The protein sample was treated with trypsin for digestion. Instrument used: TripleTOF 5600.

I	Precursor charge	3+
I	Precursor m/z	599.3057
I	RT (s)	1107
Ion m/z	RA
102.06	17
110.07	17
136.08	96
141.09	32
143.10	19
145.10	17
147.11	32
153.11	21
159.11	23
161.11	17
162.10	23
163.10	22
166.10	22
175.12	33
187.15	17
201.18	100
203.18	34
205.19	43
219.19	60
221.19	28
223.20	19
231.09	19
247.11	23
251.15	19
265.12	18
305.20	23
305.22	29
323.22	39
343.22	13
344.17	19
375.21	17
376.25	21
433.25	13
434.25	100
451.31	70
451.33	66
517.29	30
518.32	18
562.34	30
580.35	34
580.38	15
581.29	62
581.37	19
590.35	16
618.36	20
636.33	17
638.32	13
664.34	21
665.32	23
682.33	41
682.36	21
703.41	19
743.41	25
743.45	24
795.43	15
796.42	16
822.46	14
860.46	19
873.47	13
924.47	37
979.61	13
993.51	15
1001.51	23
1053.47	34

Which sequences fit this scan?
[+304.2054]-EM[+15.9949]TLEEYEK[+304.2054] (99%)

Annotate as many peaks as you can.
451.31 (y1), 580.35 (y2), 743.41 (y3), 1001.51 (y5), 434.25 (b1), 581.29 (b2), 682.33 (b3), 795.43 (b4), 924.47 (b5), 562.34 (y2-H2O), 517.29 (b2-CH4SO), 664.34 (b3-H2O), 136.08 (immonium Y)

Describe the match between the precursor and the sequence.
m/z (calc) = 599.3130; error = -12.1 ppm.

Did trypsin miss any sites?
Count: 0.

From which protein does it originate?
Hyaluronan/mRNA-binding protein domain-containing protein (Ahy_B09g099458, A0A444XTS4), residues 228 to 236; the same sequence is also encoded elsewhere (other genes: 4).

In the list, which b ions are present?
b1, b2, b3, b4 and b5.